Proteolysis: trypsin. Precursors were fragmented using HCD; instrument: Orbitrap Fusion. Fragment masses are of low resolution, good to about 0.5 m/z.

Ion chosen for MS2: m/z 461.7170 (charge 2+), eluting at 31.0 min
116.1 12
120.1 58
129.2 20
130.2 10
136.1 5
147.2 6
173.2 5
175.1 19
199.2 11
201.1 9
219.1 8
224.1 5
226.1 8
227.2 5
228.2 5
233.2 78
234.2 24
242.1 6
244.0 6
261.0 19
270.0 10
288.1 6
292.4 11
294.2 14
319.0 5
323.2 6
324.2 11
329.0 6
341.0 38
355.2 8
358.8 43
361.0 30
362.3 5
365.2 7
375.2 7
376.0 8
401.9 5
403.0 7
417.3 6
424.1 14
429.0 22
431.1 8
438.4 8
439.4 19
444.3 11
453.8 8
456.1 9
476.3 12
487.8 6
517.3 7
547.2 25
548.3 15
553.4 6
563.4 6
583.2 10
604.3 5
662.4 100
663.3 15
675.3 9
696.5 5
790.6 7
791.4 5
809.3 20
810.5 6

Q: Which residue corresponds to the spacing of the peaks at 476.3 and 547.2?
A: Gap of 70.9 observed, consistent with residue mass 71.0 for alanine (A).

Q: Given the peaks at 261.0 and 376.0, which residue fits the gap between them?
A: The observed gap, 115.0, agrees with the residue mass of aspartate (D), 115.0.

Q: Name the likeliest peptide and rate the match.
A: LFDADGER (confident, 99%)

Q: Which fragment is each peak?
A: 175.1 is y1, 361.0 is y3, 476.3 is y4, 547.2 is y5, 662.4 is y6, 809.3 is y7, 261.0 is b2, 376.0 is b3, 429.0 is b4-H2O, 233.2 is a2, 120.1 is Imm-F, 663.3 is y6 13C, 810.5 is y7 13C

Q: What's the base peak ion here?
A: At m/z 662.4 the ion is y6, which denotes the last 6 residues (DADGER), charge 1+.

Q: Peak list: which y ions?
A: y1, y3, y4, y5, y6 and y7.

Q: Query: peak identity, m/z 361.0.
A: m/z 361.0 is due to y3, that is, the last 3 residues (GER), charge 1+.

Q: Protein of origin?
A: SapC family protein (KEC54_13510, A0AAX3WLK2), residues 134 to 141; number of other genes with the same peptide: 2.